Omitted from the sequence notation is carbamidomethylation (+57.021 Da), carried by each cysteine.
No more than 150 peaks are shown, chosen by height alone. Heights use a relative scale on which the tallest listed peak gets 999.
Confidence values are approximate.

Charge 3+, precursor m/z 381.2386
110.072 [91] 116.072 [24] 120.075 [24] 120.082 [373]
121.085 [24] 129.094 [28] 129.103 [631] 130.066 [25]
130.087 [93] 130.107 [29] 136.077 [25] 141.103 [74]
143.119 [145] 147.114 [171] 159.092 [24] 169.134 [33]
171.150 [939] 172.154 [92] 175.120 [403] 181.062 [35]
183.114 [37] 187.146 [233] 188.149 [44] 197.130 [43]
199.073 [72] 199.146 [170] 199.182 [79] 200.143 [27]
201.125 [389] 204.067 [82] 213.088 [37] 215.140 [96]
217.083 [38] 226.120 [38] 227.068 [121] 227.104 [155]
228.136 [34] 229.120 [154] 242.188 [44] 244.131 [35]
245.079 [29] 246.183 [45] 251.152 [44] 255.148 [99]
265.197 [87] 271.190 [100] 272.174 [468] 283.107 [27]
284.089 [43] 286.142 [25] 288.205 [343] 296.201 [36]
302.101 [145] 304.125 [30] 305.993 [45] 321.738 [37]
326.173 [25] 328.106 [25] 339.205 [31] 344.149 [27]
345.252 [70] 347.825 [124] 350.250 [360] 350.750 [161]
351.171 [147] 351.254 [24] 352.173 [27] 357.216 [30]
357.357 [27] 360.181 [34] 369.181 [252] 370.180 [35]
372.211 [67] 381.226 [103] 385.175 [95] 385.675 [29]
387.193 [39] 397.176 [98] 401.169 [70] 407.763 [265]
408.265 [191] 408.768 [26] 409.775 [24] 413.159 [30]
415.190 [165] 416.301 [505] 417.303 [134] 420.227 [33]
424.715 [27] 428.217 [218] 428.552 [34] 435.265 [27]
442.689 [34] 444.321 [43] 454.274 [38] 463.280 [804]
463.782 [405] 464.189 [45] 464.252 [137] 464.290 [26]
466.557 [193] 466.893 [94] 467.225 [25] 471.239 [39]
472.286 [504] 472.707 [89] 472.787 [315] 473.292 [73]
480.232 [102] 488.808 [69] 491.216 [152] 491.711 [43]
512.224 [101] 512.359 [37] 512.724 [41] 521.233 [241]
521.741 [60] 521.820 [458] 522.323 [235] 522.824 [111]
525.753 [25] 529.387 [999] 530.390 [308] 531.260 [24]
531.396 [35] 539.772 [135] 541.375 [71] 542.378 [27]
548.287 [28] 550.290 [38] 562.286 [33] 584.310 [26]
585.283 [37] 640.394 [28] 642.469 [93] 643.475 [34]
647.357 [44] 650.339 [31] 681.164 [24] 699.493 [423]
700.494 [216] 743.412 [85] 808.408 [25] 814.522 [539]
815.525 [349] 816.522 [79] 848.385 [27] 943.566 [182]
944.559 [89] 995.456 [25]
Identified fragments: 175.12: y1 +R, 288.21: y2 +L, 416.30: y3 +K, 529.39: y4 +L, 265.20: y4^2+, 642.47: y5 +I, 321.74: y5^2+, 699.49: y6 +G, 350.25: y6^2+, 814.52: y7 +D, 407.76: y7^2+, 943.57: y8 +E, 472.29: y8^2+, 521.82: y9^2+ +V, 199.15: b2 +VV, 200.14: y3-NH3^2+, 512.36: y4-NH3, 463.28: y8-H2O^2+, 171.15: a2, 201.13: int VE-CO, 217.08: int ED-CO, 227.07: int ED-H2O, 229.12: int VE, 242.19: int LK, 245.08: int ED, 284.09: int EDG-H2O, 286.14: int DGI, 302.10: int EDG, 344.15: int VED, 401.17: int VEDG, 172.15: a2 iso1, 350.75: y6^2+ iso1, 351.25: y6^2+ iso2, 408.27: y7^2+ iso1, 408.77: y7^2+ iso2, 417.30: y3 iso1, 463.78: y8-H2O^2+ iso1, 472.79: y8^2+ iso1, 473.29: y8^2+ iso2, 522.32: y9^2+ iso1, 522.82: y9^2+ iso2, 530.39: y4 iso1, 531.40: y4 iso2, 643.48: y5 iso1, 700.49: y6 iso1, 815.53: y7 iso1, 816.52: y7 iso2
ID: VVEDGILKLR (0.99)
Modifications: none; Theoretical neutral mass: 1140.6867 Da; Precursor mass error: +6.4 ppm; Backbone bonds with an ion: 9 of 9; Protein: Catenin alpha-1 (CTNNA1, P35221); Location: 156-165; Stretches of unproven order: none

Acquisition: Biological source: Homo sapiens. Digestion protease: trypsin. Spectra were acquired by HCD fragmentation.